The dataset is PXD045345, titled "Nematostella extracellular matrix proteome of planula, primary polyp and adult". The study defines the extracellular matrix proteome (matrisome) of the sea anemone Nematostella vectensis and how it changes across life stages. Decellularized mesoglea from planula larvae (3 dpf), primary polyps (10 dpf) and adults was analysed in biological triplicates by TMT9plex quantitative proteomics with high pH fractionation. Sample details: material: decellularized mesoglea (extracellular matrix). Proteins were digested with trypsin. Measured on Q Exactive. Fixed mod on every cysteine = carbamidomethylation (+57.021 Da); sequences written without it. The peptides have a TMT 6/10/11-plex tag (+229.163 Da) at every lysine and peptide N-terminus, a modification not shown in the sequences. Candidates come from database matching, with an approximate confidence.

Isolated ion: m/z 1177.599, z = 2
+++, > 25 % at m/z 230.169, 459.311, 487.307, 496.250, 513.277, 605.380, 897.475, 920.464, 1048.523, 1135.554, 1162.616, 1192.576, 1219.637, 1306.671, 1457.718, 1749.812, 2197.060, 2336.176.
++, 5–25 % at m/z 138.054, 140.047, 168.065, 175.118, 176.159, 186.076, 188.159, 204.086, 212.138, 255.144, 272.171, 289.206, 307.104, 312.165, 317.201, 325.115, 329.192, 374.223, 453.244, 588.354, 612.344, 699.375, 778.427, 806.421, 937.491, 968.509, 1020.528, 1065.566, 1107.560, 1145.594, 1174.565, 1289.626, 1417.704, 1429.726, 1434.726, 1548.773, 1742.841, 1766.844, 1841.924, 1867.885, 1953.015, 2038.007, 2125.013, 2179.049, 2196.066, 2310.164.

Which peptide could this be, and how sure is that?
SGLTW(diox)NQSGPPAPTSVPSGPR (90%)

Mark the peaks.
175.118 = y1 | 230.169 = tag ion | 255.144 = y2-NH3 | 272.171 = y2 | 289.206 = a1 | 312.165 = y3-NH3 | 317.201 = b1 | 329.192 = y3 | 374.223 = b2 | 459.311 = a3 | 487.307 = b3 | 496.250 = y5-NH3 | 513.277 = y5 | 588.354 = b4 | 612.344 = y6 | 699.375 = y7 | 778.427 = a5 | 806.421 = b5 | 897.475 = y9 | 920.464 = b6 | 968.509 = y10 | 1020.528 = a7 | 1048.523 = b7 | 1065.566 = y11 | 1107.560 = a8 | 1135.554 = b8 | 1145.594 = y12-NH3 | 1162.616 = y12 | 1174.565 = b9-H2O | 1192.576 = b9 | 1219.637 = y13 | 1289.626 = b10 | 1306.671 = y14 | 1417.704 = y15-NH3 | 1429.726 = a12 | 1434.726 = y15 | 1457.718 = b12 | 1548.773 = y16 | 1742.841 = b15 | 1749.812 = y17-NH3 | 1766.844 = y17 | 1841.924 = b16 | 1867.885 = y18 | 2038.007 = y20

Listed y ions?
y1, y2, y3, y5, y6, y7, y9, y10, y11, y12, y13, y14, y15, y16, y17, y18 and y20.

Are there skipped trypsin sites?
Zero.

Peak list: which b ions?
b1, b2, b3, b4, b5, b6, b7, b8, b9, b10, b12, b15 and b16.

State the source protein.
Adenylyl cyclase-associated protein (NEMVEDRAFT_v1g161560, A7RQH5), residues 199 to 219.